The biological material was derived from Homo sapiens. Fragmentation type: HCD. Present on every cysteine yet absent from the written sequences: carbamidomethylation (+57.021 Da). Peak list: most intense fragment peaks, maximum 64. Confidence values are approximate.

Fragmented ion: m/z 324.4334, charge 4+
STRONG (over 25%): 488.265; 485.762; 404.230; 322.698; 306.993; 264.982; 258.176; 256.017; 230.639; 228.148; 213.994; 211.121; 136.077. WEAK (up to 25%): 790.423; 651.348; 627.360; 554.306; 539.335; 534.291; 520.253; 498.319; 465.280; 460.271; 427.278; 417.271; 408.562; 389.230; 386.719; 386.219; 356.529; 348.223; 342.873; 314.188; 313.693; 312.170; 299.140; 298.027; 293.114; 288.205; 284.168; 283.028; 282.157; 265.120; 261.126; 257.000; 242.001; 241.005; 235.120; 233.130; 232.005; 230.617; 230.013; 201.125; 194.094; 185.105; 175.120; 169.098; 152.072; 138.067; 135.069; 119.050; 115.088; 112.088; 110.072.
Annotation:
- y2, 288.205
- y4(2+), 258.176
- y5(2+), 322.698
- y6(2+), 404.230
- y7(2+), 485.762
- y8(2+), 534.291
- y8(3+), 356.529
- y9(3+), 408.562
- b2, 228.148
- b4, 488.265
- y3-NH3, 427.278
- y4-NH3, 498.319
- y5-NH3, 627.360
- y5-H2O(2+), 313.693
- y5-NH3(2+), 314.188
- y6-NH3, 790.423
- b2-NH3, 211.121
- a4, 460.271
- internal-PY-CO, 233.130
- internal-PY, 261.126
- internal-YE-CO, 265.120
- internal-YE, 293.114
- internal-YEAR, 520.253
- imm R-NH3, 112.088
- imm Y, 136.077
Rank 1: ARPYYEARRL (firm)
Molecular formula: C58H91N19O15; Monoisotopic mass: 1293.6942 Da; Mass error: +7.9 ppm; Bond coverage: 7 of 9; Protein match: SH3 domain-binding protein 5-like (SH3BP5L, Q7L8J4); Organism: Homo sapiens